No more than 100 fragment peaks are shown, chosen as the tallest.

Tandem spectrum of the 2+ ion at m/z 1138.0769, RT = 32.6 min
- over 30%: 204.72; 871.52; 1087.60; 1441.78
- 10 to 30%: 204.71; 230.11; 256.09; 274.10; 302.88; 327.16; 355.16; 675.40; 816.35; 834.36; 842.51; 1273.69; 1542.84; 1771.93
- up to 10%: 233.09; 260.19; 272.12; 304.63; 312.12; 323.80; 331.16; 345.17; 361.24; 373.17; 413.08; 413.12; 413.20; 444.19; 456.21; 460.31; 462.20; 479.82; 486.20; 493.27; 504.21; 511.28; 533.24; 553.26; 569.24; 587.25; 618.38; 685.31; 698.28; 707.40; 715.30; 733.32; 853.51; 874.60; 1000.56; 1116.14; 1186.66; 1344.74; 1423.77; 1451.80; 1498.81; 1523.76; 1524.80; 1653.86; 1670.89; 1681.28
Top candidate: [Carbamyl]-DVVM[Oxidation]TQTPASVSEPVGGTVTIK (40%)
Annotated peaks: 230.11 = a(2), 260.19 = y(2), 327.16 = int. QTP, 331.16 = int. TQT, 345.17 = int. ASVS, 361.24 = y(3), 413.20 = int. VSEP, 460.31 = y(4), 486.20 = b(4)-18, 504.21 = b(4), 511.28 = int. PVGGTV, 587.25 = b(5)-18, 618.38 = y(6), 675.40 = y(7), 715.30 = b(6)-18, 733.32 = b(6), 816.35 = b(7)-18, 834.36 = b(7), 853.51 = y(9)-18, 871.52 = y(9), 1000.56 = y(10), 1087.60 = y(11), 1186.66 = y(12), 1273.69 = y(13), 1344.74 = y(14), 1423.77 = y(15)-18, 1441.78 = y(15), 1524.80 = y(16)-18, 1542.84 = y(16), 1653.86 = y(17)-17, 1670.89 = y(17), 1771.93 = y(18)

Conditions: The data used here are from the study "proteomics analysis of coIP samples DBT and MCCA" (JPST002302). Species of origin: Mus musculus. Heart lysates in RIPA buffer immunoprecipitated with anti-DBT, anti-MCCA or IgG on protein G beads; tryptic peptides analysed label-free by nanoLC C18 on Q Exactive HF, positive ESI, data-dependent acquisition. Sample details: treatment: anti-DBT antibody pull-down. Proteins were proteolysed with trypsin. Peptide fragmentation: HCD.